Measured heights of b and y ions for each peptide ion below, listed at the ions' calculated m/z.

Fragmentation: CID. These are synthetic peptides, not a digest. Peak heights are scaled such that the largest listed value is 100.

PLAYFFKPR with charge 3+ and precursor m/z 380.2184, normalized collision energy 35
175.119[8] <y1>
211.144[9] <b2>
272.172[26] <y2>
274.171[5] <y4 2+>
282.181[3] <b3>
347.705[27] <y5 2+>
400.267[14] <y3>
429.237[23] <y6 2+>
464.756[99] <y7 2+>
482.768[4] <b8 2+>
521.298[100] <y8 2+>
547.335[14] <y4>
592.313[6] <b5>
694.404[9] <y5>
739.381[2] <b6>
857.467[1] <y6>
867.476[1] <b7>
928.504[1] <y7>

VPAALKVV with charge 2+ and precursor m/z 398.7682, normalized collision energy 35
118.086[1] <y1>
197.128[8] <b2>
217.155[2] <y2>
229.670[1] <y4 2+>
265.189[1] <y5 2+>
268.166[3] <b3>
290.694[1] <b6 2+>
300.708[2] <y6 2+>
339.203[2] <b4>
340.229[3] <b7 2+>
345.250[2] <y3>
349.234[100] <y7 2+>
452.287[2] <b5>
458.334[5] <y4>
529.371[7] <y5>
580.382[3] <b6>
600.408[24] <y6>
679.450[2] <b7>
697.461[5] <y7>

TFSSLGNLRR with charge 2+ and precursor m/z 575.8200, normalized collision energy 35
175.119[22] <y1>
249.123[16] <b2>
308.188[5] <y5 2+>
331.220[5] <y2>
336.155[5] <b3>
364.730[8] <y6 2+>
408.246[11] <y7 2+>
423.187[3] <b4>
444.304[21] <y3>
451.762[30] <y8 2+>
488.764[9] <b9 2+>
525.296[23] <y9 2+>
536.271[23] <b5>
558.347[100] <y4>
593.293[2] <b6>
615.369[14] <y5>
707.336[2] <b7>
728.453[8] <y6>
815.485[4] <y7>
820.420[58] <b8>
902.517[9] <y8>
976.521[72] <b9>
1049.585[1] <y9>

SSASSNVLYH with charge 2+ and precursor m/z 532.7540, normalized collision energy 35
156.077[5] <y1>
175.071[15] <b2>
246.108[9] <b3>
319.140[36] <y2>
323.171[1] <y5 2+>
333.140[26] <b4>
410.203[3] <y7 2+>
420.173[8] <b5>
432.224[71] <y3>
445.722[91] <y8 2+>
489.238[14] <y9 2+>
633.284[29] <b7>
645.336[46] <y5>
732.367[93] <y6>
746.368[13] <b8>
819.400[100] <y7>
890.437[87] <y8>
909.431[9] <b9>
977.469[1] <y9>

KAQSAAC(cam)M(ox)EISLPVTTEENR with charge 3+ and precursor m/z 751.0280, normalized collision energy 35
274.127[1] <y4 2+>
289.162[2] <y2>
324.651[1] <y5 2+>
328.198[1] <b3>
359.171[1] <b7 2+>
375.175[1] <y6 2+>
415.230[1] <b4>
418.204[4] <y3>
424.709[1] <y7 2+>
432.689[1] <b8 2+>
473.235[24] <y8 2+>
486.267[2] <b5>
497.210[2] <b9 2+>
529.777[5] <y9 2+>
547.247[6] <y4>
553.752[10] <b10 2+>
557.304[3] <b6>
573.293[3] <y10 2+>
597.268[10] <b11 2+>
629.836[1] <y11 2+>
648.295[8] <y5>
653.810[21] <b12 2+>
694.357[2] <y12 2+>
702.336[4] <b13 2+>
717.335[3] <b7>
802.395[10] <b15 2+>
847.890[1] <y14 2+>
848.411[3] <y7>
852.918[3] <b16 2+>
864.370[1] <b8>
883.408[1] <y15 2+>
917.440[5] <b17 2+>
918.927[2] <y16 2+>
945.464[100] <y8>
962.443[1] <y17 2+>
993.413[4] <b9>
1026.472[1] <y18 2+>
1058.548[3] <y9>
1106.497[3] <b10>
1145.580[9] <y10>
1193.529[2] <b11>
1258.664[1] <y11>
1306.613[14] <b12>
1502.734[1] <b14>

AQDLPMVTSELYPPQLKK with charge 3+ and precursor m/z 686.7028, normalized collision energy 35
200.103[2] <b2>
275.208[1] <y2>
307.205[1] <y5 2+>
315.130[6] <b3>
355.732[1] <y6 2+>
388.292[1] <y3>
428.214[4] <b4>
437.263[1] <y7 2+>
516.350[1] <y4>
525.267[1] <b5>
558.327[1] <y9 2+>
601.843[1] <y10 2+>
613.403[2] <y5>
652.366[1] <y11 2+>
656.307[1] <b6>
701.901[1] <y12 2+>
710.456[1] <y6>
755.376[1] <b7>
767.421[1] <y13 2+>
815.947[50] <y14 2+>
856.423[1] <b8>
872.489[12] <y15 2+>
873.519[6] <y7>
930.003[100] <y16 2+>
943.455[1] <b9>
956.498[1] <b17 2+>
986.603[3] <y8>
994.032[1] <y17 2+>
1072.498[1] <b10>
1115.646[1] <y9>
1185.582[1] <b11>
1202.678[1] <y10>
1303.726[1] <y11>
1348.645[1] <b12>

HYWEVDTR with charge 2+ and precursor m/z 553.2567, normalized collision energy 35
175.119[2] <y1>
276.167[82] <y2>
301.130[32] <b2>
308.629[1] <b4 2+>
310.156[1] <y5 2+>
358.164[1] <b5 2+>
391.194[2] <y3>
484.727[2] <y7 2+>
487.209[4] <b3>
490.262[4] <y4>
616.251[5] <b4>
619.305[7] <y5>
715.320[3] <b5>
805.384[54] <y6>
830.347[100] <b6>
931.394[1] <b7>
968.447[16] <y7>